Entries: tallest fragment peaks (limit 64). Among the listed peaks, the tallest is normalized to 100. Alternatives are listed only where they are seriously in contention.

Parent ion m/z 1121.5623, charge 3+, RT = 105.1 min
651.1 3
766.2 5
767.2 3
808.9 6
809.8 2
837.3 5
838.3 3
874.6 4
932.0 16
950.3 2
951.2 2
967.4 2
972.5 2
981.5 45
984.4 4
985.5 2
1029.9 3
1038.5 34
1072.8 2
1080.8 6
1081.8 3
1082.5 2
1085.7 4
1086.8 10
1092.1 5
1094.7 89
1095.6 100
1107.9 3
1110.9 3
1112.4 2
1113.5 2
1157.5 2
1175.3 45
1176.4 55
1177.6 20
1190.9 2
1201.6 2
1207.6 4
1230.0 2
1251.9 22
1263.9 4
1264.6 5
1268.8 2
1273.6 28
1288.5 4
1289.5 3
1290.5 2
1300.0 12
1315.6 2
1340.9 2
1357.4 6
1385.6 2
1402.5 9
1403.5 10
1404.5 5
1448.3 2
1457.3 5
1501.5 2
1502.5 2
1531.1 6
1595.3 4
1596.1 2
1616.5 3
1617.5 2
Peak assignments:
mz,ion
651.1,y5
766.2,y6
767.2,y6 isotope
837.3,y7
838.3,y7 isotope
950.3,y8
981.5,b14 2+
984.4,b6
985.5,b6 isotope
1094.7,b16 2+
1095.6,b7-NH3
1112.4,b7
1175.3,y10
1288.5,y11
1289.5,y11 isotope
1402.5,y12
1616.5,b11
1617.5,b11 isotope
Potential peptides: {"[+229.1629]-HLDYLIQC[+57.0215]TNEMNVNIPQLADSLFER": "fairly high, 90%"}
Mass error: +0.4 ppm
Bonds covered: 10 of 25
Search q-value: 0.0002
Protein: Phosphatidylinositol-binding clathrin assembly protein (Picalm, Q7M6Y3)
Protein positions: 41-66
Organism: Mus musculus

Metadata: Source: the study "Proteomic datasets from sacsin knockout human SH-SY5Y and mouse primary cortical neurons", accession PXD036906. Species sampled: Mus musculus. Protease for the digest: trypsin. The fragments were produced by CID. Fragment masses are of low resolution, good to about 0.5 m/z.